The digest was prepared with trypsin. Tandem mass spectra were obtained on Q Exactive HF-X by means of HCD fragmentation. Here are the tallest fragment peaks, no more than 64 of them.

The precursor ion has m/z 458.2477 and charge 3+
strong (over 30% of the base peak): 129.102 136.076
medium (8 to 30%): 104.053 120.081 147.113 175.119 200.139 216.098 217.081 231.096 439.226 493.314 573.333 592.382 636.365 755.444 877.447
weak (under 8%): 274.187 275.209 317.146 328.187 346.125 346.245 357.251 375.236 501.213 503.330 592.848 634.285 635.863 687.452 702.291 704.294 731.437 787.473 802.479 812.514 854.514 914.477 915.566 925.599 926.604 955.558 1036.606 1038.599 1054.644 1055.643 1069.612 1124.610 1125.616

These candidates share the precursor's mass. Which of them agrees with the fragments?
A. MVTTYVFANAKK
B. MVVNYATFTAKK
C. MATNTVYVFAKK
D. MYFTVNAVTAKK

C: MATNTVYVFAKK. The b and y ions that match come to 3 for A, 3 for B, 9 for C and 4 for D.

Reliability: firm
Fragment matches: immonium M 104.05, immonium F 120.08, y1-H2O 129.10, immonium Y 136.08, y1 147.11, y2 275.21, int TNT 317.15, y3 346.25, y4 493.31, b5-H2O 501.21, y5 592.38, y6 755.44, y7 854.51, y8 955.56, y9 1069.61